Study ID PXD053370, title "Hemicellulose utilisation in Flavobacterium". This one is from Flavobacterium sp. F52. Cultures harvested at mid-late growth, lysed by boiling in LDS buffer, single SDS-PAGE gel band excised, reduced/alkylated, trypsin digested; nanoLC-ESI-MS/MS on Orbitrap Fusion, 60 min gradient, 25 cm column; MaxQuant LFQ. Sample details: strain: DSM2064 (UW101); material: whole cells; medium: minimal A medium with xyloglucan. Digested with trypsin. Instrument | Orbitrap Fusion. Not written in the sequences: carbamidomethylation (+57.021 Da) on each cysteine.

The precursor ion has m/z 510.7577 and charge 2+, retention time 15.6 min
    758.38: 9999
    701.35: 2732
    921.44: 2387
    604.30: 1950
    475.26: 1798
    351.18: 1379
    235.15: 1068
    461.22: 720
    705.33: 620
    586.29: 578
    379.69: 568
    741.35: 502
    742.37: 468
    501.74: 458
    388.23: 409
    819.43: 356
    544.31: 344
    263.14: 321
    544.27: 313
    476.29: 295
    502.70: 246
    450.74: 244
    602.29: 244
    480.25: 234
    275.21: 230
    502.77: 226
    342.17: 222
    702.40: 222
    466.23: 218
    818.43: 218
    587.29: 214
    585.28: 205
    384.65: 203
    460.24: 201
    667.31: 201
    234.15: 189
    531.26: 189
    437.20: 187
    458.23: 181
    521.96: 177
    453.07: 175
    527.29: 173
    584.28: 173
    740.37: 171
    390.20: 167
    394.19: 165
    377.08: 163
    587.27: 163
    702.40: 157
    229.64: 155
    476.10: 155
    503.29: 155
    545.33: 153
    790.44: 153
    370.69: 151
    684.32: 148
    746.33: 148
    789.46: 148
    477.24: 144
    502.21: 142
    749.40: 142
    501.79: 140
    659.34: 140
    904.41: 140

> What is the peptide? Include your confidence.
VYGPESVNR (firm)

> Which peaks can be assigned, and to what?
a2 = 235.15 | b2 = 263.14 | y6-H2O 2+ = 342.17 | y6 2+ = 351.18 | y7-H2O 2+ = 370.69 | y7 2+ = 379.69 | y3 = 388.23 | y8 2+ = 461.22 | y4 = 475.26 | y5-H2O = 586.29 | y5 = 604.30 | y6 = 701.35 | y7-H2O = 740.37 | y7-NH3 = 741.35 | y7 = 758.38 | y8-NH3 = 904.41 | y8 = 921.44

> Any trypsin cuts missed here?
None.

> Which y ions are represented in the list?
y3, y4, y5, y6, y7 and y8.

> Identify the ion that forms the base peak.
Peak m/z 758.38 -> y7: the last 7 residues (GPESVNR), charge 1+.

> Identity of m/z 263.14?
The identity of the m/z 263.14 peak is b2: the first 2 residues (VY), charge 1+.